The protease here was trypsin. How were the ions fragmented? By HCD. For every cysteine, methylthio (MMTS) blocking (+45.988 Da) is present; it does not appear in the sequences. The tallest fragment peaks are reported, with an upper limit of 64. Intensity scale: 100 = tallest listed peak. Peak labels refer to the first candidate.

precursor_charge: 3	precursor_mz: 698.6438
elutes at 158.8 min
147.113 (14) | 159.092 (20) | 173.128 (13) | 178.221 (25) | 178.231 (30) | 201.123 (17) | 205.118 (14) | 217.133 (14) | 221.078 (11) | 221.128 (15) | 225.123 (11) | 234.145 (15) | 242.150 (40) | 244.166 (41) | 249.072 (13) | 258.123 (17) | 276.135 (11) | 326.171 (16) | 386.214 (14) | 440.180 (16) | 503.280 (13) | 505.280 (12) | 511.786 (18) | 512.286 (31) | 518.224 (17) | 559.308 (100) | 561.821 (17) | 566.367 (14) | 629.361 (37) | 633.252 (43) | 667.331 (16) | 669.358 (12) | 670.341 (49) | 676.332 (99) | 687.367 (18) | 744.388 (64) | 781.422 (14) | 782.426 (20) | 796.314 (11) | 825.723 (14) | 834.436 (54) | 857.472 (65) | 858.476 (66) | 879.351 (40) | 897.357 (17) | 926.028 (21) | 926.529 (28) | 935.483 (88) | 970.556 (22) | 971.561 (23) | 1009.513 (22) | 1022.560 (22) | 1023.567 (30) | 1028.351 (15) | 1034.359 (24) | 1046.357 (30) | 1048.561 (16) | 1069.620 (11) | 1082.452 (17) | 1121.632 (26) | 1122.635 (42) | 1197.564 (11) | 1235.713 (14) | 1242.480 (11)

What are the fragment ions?
  147.113 y(1) +K
  234.145 y(2) +S
  559.308 y(5) +PDL
  687.367 y(6) +Q
  834.436 y(7) +F
  935.483 y(8) +T
  1048.561 y(9) +I
  1197.564 y(10) +C
  518.224 b(5)
  633.252 b(6) +D
  796.314 b(7) +Y
  897.357 b(8) +T
  1046.357 b(9) +C
  669.358 y(6)-H2O
  670.341 y(6)-NH3
  879.351 b(8)-H2O
  1028.351 b(9)-H2O
  1242.480 b(11)-H2O
  217.133 a(2)
  326.171 PDL internal

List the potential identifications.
{"PFSGEDYTCITFQPDLSK": 0.99}

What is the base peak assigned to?
For m/z 559.308, the assignment is y(5): the last 5 residues (PDLSK), charge 1+.